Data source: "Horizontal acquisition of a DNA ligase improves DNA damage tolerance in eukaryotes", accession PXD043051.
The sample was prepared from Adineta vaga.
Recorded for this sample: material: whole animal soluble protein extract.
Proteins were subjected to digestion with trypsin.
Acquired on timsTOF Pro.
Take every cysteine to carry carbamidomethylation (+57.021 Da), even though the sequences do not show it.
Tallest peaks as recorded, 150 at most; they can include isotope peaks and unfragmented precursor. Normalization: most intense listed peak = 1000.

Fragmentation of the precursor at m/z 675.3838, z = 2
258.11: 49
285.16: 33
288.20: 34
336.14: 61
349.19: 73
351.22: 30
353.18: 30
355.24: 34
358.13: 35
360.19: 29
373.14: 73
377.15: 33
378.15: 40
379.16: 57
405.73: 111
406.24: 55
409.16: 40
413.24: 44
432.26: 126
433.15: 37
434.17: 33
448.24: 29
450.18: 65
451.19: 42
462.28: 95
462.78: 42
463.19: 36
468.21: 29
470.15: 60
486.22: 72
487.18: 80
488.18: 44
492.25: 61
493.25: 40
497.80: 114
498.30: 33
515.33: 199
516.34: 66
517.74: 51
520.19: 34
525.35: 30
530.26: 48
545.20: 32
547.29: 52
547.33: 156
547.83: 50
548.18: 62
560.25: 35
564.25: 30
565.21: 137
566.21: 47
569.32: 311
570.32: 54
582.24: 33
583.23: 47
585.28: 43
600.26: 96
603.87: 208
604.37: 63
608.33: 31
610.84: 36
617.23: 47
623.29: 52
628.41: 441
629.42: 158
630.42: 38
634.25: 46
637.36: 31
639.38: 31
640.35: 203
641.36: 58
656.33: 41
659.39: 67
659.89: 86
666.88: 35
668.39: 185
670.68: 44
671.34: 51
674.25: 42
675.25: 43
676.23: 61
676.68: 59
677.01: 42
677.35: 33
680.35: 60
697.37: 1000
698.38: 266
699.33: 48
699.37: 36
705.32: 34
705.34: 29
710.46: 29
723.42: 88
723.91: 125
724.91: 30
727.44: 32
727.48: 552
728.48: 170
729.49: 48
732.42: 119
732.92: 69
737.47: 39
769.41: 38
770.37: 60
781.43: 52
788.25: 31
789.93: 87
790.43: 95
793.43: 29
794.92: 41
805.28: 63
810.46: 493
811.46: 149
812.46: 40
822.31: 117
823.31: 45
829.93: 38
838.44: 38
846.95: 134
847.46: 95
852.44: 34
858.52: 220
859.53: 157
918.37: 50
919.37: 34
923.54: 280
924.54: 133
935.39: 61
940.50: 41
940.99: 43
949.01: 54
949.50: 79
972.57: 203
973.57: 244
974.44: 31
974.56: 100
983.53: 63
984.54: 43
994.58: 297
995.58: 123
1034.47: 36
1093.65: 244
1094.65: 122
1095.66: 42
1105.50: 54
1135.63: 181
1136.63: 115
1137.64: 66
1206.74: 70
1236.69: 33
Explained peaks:
y2 +LR 288.20
y4 +NL 515.33
y5 +L 628.41
y6 +V 727.48
y7 +M 858.52
y8 +N 972.57
y9 +Y 1135.63
y10 +T 1236.69
b4 492.25
b5 +M 623.29
y6-NH3 710.46
b3-H2O 360.19
b6-NH3 705.32
prec-NH3(2+) 666.88
internal TYN 379.16
b4 13C 493.25
y4 13C 516.34
y5 13C 629.42
y5 13C2 630.42
y6 13C 728.48
y6 13C2 729.49
y7 13C 859.53
y8 13C 973.57
y9 13C 1136.63
y9 13C2 1137.64
Best candidate: LTYNMVLNLLR [0.99]
Modifications: none | Mass error: -0.5 ppm | Intensity explained: 24% | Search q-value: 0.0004 | Observed mass: 1348.753 Da | Order not fixed by the main ion series: N8-L9, L10-R11